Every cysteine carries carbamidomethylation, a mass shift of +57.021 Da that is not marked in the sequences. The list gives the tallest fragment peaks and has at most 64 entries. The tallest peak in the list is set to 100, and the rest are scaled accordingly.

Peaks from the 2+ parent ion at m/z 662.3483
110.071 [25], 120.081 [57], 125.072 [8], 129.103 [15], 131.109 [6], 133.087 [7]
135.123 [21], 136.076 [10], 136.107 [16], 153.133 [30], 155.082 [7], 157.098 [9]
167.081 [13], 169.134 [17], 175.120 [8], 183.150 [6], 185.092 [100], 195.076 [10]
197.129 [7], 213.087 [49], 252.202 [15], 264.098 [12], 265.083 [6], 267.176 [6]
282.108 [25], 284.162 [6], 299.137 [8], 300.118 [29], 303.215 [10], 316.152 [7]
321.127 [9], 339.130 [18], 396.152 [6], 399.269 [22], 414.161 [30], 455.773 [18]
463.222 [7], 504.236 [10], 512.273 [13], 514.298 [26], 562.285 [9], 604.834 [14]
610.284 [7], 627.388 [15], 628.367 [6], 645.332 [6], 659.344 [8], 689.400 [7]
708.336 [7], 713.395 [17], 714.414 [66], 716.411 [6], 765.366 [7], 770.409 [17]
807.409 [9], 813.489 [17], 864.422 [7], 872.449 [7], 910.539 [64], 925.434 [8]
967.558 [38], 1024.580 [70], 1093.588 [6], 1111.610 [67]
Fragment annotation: {"y1": 153.133, "y2": 252.202, "y3": 399.269, "y4": 514.298, "y5": 627.388, "y6": 714.414, "y7": 813.489, "y8": 910.539, "y8(2+)": 455.773, "y9": 967.558, "y10": 1024.580, "y11": 1111.610, "y12(2+)": 604.834, "b2": 213.087, "b3": 300.118, "b5": 414.161, "b7": 610.284, "b10": 925.434, "y1-18": 135.123, "y1-17": 136.107, "y11-18": 1093.588, "b2-18": 195.076, "b3-18": 282.108, "b4-18": 339.130, "b5-18": 396.152, "a2": 185.092, "internal GP": 155.082, "internal PV-28": 169.134, "internal PV": 197.129, "internal PVS": 284.162, "internal PSGG": 299.137, "internal SLD": 316.152, "internal SLDF": 463.222, "internal PVSLD": 512.273, "internal PVSLDF": 659.344, "immonium F": 120.081}
Sequence: DPSGGPVSLDFVK[Label:13C(6)], probability 99%
Modifications: a heavy SILAC label on K13
Elemental formula: C53[13C]6H92N14O20
Theoretical neutral mass: 1322.6814 Da
Mass error: +0.5 ppm
Matched intensity: 78%
From protein: Sarcosine dehydrogenase, mitochondrial (Sardh, Q99LB7)
Location: 873-885
Residues whose order the peaks leave open: none

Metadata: The material is from Mus musculus. Liver extracts in 8 M urea with inhibitors, mixed with heavy SILAC reference, reduced, alkylated, LysC/trypsin digested, HLB desalted; anti-malonyl-lysine immunoaffinity enrichment; nanoLC C18 90-min gradient on Orbitrap Exploris 480. Recorded for this sample: material: liver; genotype: Acsf3 knockdown (sh-Acsf3); time: 21 hour; extract: anti-malonyl-lysine antibody enrichment; spike-in: heavy SILAC liver reference mix. Digestion was done with trypsin. These are HCD spectra acquired on Orbitrap Exploris 480.